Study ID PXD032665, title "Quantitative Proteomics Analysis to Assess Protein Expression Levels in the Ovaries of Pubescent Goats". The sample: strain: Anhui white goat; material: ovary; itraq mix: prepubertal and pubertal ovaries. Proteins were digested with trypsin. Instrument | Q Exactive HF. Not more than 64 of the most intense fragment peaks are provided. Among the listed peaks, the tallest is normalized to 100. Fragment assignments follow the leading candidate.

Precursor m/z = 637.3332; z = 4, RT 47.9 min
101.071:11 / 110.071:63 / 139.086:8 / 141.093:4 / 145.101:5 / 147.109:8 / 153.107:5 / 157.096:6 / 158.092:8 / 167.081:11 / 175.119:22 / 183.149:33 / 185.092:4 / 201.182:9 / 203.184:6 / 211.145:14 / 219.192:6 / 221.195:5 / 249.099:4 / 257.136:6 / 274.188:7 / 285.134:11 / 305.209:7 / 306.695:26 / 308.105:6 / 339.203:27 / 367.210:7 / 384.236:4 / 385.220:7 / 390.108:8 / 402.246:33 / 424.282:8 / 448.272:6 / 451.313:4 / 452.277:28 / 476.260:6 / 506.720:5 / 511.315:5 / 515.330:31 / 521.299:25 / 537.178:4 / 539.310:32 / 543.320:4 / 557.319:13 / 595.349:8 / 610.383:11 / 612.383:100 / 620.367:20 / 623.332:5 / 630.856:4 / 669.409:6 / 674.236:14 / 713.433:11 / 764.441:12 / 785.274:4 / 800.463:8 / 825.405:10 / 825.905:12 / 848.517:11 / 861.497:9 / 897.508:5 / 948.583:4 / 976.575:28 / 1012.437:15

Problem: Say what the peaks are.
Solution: 175.119 (y1) | 274.188 (y2) | 402.246 (y3) | 515.330 (y4) | 612.383 (y5) | 306.695 (y5++) | 713.433 (y6) | 800.463 (y7) | 897.508 (y8) | 452.277 (b1) | 539.310 (b2) | 848.517 (b5) | 976.575 (b6) | 557.319 (b7++) | 630.856 (b8++) | 825.405 (b12++) | 158.092 (y1-NH3) | 384.236 (y3-H2O) | 385.220 (y3-NH3) | 521.299 (b2-H2O) | 620.367 (b3-H2O) | 424.282 (a1) | 511.315 (a2) | 610.383 (a3) | 948.583 (a6) | 157.096 (int. PS-CO) | 167.081 (int. PS-H2O) | 183.149 (int. PL-CO) | 185.092 (int. PS) | 211.145 (int. PL) | 285.134 (int. HF) | 308.105 (int. FC(+57.02)) | 339.203 (int. PLQ) | 390.108 (int. C(+57.02)GGD) | 476.260 (int. PLQH) | 623.332 (int. PLQHF) | 101.071 (immonium Q) | 110.071 (immonium H) | 825.905 (b12++ M+1)

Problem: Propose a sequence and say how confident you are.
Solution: (+304.21)-FSVPLQHFC(+57.02)GGDPSTPIQVR 0.99

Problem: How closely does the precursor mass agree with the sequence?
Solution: Error in ppm: -0.7 (calculated m/z 637.3336).

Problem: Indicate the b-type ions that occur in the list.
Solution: b1, b2, b5, b6, b7, b8 and b12.

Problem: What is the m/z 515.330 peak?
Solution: m/z 515.330 = y4; the last 4 residues (IQVR), charge 1+.

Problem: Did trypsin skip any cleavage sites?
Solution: No missed cleavages.